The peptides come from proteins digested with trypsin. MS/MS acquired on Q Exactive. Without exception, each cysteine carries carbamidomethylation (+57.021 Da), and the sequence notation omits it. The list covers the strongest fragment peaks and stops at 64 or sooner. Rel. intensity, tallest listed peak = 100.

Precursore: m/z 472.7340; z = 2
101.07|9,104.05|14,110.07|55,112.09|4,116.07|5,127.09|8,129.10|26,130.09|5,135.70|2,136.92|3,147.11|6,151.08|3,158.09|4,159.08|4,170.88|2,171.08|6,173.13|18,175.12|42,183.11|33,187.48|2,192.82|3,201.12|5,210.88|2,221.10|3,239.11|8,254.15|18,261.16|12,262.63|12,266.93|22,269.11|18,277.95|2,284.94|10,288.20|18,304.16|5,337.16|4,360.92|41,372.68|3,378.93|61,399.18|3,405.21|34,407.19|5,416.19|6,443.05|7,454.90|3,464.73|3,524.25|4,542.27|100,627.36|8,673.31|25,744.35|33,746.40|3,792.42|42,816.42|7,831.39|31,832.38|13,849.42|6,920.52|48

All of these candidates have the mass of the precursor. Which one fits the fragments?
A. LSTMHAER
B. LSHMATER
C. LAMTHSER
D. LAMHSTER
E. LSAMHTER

E fits best. The matched b and y ions number 7 for A, 8 for B, 4 for C, 5 for D and 11 for E.

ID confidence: fairly confident, 90%
Annotated peaks:
175.12: y1
304.16: y2
405.21: y3
542.27: y4
673.31: y5
337.16: y5 2+
744.35: y6
372.68: y6 2+
831.39: y7
416.19: y7 2+
201.12: b2
158.09: y1-NH3
262.63: y4-H2O 2+
407.19: y7-H2O 2+
183.11: b2-H2O
254.15: b3-H2O
173.13: a2
159.08: int. SA
221.10: int. HT-H2O
239.11: int. HT
269.11: int. MH
104.05: imm. M
110.07: imm. H
112.09: imm. R-NH3